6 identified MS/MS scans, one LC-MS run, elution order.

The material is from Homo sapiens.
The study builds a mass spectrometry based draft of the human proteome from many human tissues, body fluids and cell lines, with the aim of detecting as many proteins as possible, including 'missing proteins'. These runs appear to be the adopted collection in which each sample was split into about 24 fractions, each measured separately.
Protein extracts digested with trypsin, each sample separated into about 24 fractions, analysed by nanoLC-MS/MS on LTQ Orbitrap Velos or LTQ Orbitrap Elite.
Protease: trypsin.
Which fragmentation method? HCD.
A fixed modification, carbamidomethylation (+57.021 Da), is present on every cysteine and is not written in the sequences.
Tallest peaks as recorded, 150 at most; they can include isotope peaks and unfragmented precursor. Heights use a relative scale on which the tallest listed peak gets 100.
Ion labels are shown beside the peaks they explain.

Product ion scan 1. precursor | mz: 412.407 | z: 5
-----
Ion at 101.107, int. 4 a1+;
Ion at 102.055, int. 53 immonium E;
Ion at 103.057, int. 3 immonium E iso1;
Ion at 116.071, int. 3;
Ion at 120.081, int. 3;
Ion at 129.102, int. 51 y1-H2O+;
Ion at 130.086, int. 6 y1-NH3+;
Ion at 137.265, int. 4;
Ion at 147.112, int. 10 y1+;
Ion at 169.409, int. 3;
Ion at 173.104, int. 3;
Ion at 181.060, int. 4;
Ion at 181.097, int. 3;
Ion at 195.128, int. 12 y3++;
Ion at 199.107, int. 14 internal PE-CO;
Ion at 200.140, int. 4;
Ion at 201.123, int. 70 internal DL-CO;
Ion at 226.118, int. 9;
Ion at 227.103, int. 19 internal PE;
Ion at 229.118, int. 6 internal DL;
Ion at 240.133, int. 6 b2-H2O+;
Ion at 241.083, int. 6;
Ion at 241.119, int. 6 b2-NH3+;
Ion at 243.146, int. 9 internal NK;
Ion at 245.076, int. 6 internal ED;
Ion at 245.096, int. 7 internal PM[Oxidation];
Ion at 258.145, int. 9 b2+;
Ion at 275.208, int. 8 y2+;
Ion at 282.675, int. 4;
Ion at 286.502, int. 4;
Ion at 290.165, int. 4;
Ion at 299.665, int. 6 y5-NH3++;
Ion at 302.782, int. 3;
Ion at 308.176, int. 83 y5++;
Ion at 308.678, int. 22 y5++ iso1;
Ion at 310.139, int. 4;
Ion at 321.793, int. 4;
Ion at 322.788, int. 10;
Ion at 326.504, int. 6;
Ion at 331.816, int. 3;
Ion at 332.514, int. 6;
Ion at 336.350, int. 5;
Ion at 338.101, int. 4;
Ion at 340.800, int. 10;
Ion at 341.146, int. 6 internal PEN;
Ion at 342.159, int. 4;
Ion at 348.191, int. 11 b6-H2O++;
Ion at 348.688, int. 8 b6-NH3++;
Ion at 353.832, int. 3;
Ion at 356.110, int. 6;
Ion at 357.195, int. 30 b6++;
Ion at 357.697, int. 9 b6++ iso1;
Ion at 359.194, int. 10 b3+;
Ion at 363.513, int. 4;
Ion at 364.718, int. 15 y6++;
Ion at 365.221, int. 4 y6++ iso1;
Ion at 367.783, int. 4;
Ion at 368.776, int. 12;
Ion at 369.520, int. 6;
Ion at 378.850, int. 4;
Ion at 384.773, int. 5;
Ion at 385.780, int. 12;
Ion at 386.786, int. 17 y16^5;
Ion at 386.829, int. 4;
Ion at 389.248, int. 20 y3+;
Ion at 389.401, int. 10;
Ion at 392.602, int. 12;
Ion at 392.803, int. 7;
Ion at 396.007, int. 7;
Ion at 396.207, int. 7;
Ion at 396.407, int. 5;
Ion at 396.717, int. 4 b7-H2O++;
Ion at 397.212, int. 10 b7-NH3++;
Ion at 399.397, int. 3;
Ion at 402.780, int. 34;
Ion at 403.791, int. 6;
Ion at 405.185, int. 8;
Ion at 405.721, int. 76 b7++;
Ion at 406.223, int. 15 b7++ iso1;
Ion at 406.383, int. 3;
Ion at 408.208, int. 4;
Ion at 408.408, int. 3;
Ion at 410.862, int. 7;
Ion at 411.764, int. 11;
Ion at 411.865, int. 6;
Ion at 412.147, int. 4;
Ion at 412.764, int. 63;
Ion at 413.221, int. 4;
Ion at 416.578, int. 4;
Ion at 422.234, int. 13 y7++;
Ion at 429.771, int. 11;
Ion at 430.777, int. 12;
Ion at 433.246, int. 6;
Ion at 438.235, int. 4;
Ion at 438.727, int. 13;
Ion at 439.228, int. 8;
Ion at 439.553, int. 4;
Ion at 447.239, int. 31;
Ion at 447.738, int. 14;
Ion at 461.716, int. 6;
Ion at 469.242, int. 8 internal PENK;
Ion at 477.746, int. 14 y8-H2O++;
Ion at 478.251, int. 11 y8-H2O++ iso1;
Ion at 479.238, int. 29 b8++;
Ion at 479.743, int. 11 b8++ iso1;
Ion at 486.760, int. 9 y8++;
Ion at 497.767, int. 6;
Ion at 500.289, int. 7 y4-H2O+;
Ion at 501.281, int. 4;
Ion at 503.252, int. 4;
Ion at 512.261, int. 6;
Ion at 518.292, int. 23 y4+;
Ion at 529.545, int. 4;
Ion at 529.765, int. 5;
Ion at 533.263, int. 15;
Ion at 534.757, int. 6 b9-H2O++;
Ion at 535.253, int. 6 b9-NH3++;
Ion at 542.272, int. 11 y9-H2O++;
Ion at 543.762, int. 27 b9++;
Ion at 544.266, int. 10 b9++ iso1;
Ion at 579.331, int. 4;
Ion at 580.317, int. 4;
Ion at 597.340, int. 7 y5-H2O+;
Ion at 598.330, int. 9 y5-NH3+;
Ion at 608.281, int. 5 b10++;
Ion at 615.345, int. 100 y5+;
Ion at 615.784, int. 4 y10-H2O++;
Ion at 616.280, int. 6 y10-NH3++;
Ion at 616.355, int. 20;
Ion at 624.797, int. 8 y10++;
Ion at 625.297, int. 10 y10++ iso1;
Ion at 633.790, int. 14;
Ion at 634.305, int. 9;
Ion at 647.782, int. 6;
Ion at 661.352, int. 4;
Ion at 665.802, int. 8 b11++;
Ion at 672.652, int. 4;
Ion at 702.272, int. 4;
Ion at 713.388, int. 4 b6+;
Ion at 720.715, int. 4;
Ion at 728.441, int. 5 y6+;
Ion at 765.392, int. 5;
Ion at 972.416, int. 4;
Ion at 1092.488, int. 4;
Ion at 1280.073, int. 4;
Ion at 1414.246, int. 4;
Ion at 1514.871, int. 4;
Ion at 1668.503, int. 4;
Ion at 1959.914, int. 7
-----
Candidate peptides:
#1 KETKPEPM[Oxidation]EEDLPENKK: secure, 99%
Chemical formula: C87H144N22O33S
Precursor neutral mass: 2056.999 Da
Order not fixed by the main ion series: K4-E6

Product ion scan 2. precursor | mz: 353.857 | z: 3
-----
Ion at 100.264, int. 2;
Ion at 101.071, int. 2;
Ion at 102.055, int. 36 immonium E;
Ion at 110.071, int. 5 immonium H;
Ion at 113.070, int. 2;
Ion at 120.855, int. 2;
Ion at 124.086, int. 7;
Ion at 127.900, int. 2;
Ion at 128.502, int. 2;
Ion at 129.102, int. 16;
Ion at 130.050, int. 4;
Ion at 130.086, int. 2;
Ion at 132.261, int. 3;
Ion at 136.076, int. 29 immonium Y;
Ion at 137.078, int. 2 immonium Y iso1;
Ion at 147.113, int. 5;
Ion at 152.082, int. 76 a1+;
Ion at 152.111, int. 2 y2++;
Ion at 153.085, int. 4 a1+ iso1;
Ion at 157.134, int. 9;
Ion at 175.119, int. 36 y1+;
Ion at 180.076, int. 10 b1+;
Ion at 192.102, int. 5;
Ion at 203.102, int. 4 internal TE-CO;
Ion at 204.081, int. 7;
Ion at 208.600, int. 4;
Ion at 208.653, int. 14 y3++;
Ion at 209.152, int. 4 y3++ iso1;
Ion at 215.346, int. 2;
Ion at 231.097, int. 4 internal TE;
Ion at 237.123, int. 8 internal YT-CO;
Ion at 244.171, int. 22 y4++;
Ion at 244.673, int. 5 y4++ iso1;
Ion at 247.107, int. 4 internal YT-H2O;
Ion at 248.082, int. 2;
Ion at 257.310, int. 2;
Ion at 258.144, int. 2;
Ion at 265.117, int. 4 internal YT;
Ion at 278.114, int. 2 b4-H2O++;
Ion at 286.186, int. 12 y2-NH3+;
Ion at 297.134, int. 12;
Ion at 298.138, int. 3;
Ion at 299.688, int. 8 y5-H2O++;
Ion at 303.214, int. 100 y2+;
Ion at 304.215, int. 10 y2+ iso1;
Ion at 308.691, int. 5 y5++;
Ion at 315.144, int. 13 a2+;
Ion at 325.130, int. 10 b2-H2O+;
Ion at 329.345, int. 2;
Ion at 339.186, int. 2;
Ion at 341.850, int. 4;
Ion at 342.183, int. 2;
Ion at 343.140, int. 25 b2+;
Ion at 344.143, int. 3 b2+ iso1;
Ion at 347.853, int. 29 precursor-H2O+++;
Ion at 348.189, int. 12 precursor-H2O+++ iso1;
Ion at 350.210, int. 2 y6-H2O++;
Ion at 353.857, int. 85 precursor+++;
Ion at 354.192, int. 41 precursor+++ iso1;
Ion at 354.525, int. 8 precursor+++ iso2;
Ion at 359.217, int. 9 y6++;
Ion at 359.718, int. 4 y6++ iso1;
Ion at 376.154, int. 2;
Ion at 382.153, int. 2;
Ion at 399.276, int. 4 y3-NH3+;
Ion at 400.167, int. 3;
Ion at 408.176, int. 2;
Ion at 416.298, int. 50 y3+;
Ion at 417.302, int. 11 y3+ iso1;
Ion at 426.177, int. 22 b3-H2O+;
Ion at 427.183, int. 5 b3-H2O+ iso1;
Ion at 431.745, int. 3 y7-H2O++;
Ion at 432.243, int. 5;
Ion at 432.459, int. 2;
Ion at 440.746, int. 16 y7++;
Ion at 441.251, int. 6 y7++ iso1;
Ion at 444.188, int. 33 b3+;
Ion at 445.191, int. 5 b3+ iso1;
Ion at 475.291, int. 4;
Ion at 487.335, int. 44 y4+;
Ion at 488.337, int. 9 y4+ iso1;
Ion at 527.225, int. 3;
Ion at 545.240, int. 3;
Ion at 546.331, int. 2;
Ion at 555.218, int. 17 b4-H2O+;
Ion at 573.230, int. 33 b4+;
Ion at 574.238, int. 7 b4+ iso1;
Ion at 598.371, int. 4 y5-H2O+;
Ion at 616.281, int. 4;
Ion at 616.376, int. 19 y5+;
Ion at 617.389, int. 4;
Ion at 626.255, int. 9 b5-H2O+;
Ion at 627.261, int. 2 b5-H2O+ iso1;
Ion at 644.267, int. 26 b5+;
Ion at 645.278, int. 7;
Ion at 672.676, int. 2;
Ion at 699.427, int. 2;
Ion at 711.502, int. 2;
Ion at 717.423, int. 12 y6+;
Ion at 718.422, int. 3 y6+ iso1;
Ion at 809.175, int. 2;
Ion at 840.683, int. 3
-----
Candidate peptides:
#1 [Acetyl]-HYTEAIKR: secure, 99%
Chemical formula: C47H74N14O14
Precursor neutral mass: 1058.549 Da
Order not fixed by the main ion series: none

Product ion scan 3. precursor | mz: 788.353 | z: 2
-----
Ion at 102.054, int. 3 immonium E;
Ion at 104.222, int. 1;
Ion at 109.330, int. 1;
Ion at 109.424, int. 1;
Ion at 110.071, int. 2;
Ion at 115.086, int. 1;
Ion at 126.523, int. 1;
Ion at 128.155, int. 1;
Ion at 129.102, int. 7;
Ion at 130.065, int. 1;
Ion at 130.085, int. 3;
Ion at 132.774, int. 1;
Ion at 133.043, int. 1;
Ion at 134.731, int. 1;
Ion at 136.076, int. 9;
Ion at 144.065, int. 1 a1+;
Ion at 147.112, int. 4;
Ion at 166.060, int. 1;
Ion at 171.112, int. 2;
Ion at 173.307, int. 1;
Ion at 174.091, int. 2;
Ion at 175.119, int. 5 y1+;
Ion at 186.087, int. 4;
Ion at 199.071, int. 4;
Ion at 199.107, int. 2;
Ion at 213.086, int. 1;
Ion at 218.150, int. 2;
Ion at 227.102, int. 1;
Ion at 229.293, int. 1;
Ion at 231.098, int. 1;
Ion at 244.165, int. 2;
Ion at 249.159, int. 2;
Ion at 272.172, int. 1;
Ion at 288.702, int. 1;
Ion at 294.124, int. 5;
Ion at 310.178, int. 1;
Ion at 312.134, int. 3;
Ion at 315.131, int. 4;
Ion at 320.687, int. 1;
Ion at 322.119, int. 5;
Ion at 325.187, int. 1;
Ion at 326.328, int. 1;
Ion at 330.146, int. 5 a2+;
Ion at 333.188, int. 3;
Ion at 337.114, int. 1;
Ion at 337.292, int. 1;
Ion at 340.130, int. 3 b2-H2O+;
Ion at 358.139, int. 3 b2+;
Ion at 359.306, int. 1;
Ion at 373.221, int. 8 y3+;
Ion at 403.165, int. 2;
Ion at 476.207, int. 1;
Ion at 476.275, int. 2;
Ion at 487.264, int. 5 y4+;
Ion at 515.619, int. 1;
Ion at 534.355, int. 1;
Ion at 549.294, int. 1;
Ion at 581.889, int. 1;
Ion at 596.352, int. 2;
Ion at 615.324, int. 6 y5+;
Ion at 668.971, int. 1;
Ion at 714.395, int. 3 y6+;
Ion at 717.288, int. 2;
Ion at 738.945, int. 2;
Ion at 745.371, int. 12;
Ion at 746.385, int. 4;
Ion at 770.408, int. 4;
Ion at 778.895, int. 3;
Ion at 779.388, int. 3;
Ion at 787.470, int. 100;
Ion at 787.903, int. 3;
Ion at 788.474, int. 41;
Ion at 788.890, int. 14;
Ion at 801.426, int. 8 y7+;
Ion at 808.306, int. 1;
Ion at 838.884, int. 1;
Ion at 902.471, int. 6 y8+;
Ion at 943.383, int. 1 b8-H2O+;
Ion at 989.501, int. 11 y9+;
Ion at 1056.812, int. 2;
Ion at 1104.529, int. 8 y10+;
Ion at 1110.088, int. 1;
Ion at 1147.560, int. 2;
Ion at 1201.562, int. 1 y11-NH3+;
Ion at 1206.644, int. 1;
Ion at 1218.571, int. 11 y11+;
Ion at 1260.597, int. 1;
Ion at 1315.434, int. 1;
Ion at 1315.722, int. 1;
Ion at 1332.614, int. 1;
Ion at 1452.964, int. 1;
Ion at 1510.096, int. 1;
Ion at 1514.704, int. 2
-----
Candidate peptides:
#1 [Acetyl]-EWNDSTSVQNPTR: secure, 99%
Chemical formula: C65H98N20O26
Precursor neutral mass: 1574.691 Da
Order not fixed by the main ion series: E1-W2, P11-T12

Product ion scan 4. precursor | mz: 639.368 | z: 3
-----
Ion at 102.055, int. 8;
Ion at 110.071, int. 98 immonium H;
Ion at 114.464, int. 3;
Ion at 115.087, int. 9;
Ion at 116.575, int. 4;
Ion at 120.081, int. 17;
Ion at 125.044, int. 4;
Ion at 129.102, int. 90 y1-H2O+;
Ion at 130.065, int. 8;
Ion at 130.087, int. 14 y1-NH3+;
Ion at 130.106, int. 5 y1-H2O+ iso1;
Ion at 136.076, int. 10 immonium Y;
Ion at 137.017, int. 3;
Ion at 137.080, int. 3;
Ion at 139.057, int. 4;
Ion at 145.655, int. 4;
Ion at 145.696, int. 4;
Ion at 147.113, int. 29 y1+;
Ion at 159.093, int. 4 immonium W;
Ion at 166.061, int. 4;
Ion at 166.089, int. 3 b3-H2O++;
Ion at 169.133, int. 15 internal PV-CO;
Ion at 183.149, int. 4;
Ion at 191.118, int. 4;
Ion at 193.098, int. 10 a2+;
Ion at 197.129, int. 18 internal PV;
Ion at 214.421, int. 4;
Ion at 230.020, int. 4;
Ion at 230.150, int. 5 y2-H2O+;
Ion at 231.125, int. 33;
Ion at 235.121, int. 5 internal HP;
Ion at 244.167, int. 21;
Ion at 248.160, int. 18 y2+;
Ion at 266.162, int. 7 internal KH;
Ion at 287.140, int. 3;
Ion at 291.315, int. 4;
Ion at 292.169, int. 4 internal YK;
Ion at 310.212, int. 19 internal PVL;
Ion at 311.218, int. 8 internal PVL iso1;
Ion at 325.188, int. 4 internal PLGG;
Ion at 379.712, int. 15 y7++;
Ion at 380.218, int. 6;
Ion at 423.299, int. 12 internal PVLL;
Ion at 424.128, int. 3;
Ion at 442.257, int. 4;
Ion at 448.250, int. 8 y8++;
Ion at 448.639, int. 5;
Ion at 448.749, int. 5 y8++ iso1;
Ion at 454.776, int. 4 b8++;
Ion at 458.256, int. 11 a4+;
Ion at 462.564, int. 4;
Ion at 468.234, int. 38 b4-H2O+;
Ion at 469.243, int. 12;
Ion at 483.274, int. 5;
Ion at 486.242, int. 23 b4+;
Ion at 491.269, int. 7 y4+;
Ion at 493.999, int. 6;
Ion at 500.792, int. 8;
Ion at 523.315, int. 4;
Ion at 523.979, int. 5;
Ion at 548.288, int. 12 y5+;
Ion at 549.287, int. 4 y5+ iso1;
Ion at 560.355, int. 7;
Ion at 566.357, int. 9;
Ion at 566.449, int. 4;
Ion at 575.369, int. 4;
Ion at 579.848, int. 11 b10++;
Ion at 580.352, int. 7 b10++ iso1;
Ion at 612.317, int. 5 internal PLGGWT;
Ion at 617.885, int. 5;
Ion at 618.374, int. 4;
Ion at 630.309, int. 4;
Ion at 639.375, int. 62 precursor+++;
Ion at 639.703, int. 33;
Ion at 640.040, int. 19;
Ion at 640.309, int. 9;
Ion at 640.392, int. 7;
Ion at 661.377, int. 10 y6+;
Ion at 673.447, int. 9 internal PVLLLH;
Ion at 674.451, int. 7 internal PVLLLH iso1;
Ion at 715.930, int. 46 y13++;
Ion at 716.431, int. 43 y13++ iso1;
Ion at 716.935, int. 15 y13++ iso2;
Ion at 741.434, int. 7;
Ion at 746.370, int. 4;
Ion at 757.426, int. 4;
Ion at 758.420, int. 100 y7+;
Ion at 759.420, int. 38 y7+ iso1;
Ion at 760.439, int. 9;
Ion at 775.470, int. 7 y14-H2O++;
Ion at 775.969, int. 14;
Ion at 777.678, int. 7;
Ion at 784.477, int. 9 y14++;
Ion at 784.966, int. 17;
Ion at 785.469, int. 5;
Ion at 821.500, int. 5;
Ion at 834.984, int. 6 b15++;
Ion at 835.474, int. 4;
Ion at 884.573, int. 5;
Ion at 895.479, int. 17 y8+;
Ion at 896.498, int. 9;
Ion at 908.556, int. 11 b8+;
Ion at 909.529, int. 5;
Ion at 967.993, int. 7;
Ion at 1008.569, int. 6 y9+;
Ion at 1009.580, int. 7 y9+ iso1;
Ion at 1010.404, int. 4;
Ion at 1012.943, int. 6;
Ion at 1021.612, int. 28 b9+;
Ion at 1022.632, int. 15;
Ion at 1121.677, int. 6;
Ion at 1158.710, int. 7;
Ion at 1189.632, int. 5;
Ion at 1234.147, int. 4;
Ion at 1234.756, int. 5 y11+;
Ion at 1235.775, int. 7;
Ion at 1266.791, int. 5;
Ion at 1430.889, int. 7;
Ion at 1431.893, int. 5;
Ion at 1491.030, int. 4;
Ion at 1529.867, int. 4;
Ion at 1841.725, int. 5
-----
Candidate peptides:
#1 GYKHPVLLLHPLGGWTK: secure, 99%
Chemical formula: C93H142N24O20
Precursor neutral mass: 1915.082 Da
Order not fixed by the main ion series: G1-K3, P5-V6, G14-W15

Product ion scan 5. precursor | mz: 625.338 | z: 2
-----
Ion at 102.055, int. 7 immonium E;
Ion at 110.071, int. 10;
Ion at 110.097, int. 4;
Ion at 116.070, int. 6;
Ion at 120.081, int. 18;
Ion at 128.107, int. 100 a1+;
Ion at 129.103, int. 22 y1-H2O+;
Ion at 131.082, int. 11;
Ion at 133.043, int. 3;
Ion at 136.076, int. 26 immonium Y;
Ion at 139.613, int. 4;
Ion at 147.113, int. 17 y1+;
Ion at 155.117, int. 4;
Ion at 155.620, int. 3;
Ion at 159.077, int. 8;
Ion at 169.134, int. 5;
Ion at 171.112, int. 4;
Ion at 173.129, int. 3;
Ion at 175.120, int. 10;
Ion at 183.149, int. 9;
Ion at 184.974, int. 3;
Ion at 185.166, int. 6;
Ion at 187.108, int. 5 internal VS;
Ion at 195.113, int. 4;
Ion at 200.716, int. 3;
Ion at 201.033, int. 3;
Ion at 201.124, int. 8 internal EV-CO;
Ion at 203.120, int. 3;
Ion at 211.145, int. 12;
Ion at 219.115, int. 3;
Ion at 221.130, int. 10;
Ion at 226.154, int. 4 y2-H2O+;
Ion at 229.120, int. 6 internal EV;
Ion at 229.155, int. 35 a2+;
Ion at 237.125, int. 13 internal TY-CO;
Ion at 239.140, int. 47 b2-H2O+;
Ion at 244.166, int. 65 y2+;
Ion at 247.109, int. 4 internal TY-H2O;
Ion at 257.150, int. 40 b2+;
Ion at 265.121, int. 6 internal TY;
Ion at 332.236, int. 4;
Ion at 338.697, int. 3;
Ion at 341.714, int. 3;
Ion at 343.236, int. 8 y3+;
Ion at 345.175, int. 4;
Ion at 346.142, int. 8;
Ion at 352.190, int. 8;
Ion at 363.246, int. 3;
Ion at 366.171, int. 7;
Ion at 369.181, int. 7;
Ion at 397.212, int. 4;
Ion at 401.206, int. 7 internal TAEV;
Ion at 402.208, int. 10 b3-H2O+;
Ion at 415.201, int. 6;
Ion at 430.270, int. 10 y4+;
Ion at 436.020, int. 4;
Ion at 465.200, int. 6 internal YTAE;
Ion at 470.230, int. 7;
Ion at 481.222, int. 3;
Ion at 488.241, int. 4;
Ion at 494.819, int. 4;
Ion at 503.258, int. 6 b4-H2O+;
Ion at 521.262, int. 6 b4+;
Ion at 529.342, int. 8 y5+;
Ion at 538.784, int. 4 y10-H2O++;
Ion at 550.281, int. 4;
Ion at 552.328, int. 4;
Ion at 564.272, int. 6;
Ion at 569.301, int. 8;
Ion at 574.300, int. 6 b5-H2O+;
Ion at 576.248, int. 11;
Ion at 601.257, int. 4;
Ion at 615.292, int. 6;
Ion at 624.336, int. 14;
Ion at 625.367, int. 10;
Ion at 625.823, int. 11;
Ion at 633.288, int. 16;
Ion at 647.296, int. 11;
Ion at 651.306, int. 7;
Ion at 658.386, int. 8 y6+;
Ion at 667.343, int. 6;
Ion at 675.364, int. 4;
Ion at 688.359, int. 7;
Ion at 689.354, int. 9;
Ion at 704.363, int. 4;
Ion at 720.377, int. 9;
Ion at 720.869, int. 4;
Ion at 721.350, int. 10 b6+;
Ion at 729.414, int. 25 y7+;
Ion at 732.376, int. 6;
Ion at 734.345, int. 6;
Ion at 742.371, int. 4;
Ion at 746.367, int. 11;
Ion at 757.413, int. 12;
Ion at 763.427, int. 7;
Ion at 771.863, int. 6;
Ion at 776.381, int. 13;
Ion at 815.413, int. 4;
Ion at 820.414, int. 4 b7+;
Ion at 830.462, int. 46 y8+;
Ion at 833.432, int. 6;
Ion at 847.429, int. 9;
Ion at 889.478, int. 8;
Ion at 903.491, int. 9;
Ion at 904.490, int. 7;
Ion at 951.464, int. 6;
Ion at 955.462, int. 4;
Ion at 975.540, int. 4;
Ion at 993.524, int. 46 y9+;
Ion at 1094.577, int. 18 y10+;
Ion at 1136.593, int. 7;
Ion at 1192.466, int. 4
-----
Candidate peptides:
#1 [Acetyl]-LTYTAEVSVPK: secure, 99%
Chemical formula: C57H92N12O19
Precursor neutral mass: 1248.661 Da
Order not fixed by the main ion series: none

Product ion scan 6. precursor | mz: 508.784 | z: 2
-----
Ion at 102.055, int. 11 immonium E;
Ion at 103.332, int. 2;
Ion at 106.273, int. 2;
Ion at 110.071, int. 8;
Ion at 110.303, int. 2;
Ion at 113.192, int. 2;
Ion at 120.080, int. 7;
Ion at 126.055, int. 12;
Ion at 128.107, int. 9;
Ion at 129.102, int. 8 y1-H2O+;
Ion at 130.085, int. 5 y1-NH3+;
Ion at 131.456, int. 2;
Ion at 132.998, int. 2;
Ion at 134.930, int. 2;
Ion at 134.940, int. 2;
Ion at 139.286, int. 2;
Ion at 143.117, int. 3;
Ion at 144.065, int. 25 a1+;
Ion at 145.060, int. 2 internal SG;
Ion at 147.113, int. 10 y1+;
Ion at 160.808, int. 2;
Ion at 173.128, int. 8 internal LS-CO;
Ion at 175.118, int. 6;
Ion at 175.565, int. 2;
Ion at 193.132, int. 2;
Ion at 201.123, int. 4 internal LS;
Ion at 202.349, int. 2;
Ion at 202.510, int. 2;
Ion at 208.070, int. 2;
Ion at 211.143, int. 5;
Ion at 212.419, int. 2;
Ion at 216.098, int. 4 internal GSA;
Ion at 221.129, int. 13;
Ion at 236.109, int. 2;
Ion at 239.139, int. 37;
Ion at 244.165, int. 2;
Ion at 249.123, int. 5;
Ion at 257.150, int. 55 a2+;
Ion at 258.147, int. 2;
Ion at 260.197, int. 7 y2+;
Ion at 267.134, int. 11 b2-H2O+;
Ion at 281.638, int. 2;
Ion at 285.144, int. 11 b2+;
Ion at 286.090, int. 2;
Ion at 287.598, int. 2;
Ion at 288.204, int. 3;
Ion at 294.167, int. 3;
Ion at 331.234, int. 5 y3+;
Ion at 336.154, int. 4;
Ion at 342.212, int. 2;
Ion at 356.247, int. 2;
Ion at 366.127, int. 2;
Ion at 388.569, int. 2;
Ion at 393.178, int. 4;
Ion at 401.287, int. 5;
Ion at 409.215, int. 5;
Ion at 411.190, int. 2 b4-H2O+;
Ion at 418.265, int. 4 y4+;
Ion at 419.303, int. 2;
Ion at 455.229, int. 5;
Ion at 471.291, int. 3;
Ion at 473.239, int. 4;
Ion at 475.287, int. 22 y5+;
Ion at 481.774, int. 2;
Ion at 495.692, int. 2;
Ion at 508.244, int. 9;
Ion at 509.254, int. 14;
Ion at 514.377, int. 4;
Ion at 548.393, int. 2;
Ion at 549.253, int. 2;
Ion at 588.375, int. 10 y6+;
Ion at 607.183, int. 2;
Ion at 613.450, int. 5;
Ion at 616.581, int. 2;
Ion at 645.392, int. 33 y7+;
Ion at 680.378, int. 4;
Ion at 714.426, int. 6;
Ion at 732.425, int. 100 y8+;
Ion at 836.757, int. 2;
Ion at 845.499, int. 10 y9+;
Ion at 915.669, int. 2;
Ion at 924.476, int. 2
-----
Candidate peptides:
#1 [Acetyl]-ELSGLGSALK: secure, 99%
Chemical formula: C44H77N11O16
Precursor neutral mass: 1015.553 Da
Order not fixed by the main ion series: none